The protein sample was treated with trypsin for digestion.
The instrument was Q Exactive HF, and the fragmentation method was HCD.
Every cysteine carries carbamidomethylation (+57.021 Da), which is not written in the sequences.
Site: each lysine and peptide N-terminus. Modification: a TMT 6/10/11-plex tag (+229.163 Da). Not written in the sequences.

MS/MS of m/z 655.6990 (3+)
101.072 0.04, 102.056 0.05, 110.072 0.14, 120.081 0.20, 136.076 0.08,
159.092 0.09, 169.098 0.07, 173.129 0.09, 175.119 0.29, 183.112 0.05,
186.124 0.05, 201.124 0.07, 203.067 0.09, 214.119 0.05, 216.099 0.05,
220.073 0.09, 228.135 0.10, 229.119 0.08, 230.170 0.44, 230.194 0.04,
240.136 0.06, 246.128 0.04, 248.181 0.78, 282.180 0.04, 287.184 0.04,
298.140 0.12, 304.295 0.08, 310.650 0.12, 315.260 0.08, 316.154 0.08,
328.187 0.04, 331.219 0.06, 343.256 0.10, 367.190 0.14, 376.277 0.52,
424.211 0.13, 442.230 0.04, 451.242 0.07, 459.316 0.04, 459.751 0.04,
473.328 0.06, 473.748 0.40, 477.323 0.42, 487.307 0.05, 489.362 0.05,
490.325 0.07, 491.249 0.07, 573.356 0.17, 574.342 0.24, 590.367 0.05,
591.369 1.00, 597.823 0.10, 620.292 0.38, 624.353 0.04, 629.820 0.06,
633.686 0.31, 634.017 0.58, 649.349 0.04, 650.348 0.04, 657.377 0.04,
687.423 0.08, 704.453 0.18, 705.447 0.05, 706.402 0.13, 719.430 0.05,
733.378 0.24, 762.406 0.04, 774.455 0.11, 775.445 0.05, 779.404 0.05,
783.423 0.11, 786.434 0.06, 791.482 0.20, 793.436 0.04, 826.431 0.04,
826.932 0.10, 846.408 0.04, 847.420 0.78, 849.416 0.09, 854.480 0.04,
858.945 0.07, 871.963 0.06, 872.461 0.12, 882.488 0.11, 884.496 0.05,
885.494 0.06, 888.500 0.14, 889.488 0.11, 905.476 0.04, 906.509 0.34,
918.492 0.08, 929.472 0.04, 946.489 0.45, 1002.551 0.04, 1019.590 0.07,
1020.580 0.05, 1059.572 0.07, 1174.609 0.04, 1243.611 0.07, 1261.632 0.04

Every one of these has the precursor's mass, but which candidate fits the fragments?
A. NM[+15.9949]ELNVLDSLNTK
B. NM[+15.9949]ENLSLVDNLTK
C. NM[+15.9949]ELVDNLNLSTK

Option A. Counting the matched b and y ions gives 15 for A, 7 for B and 7 for C.

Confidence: secure, 99%
Peak annotations:
- 376.277: y(1)+
- 477.323: y(2)+
- 591.369: y(3)+
- 704.453: y(4)+
- 791.482: y(5)+
- 906.509: y(6)+
- 1019.590: y(7)+
- 491.249: b(2)+
- 620.292: b(3)+
- 733.378: b(4)+
- 847.420: b(5)+
- 946.489: b(6)+
- 1059.572: b(7)+
- 1174.609: b(8)+
- 1261.632: b(9)+
- 459.316: y(2)-H2O+
- 573.356: y(3)-H2O+
- 574.342: y(3)-NH3+
- 287.184: y(3)-H2O++
- 687.423: y(4)-NH3+
- 774.455: y(5)-NH3+
- 888.500: y(6)-H2O+
- 889.488: y(6)-NH3+
- 783.423: b(5)-CH4SO+
- 882.488: b(6)-CH4SO+
- 929.472: b(6)-NH3+
- 1243.611: b(9)-H2O+
- 918.492: a(6)+
- 173.129: internal-SL-CO
- 183.112: internal-SL-H2O
- 186.124: internal-NV-CO
- 201.124: internal-SL
- 203.067: internal-DS
- 214.119: internal-NV
- 216.099: internal-NT
- 228.135: internal-LN
- 229.119: internal-LD
- 328.187: internal-VLD
- 442.230: internal-NVLD
- 102.056: Imm-E
- 230.170: cleaved tag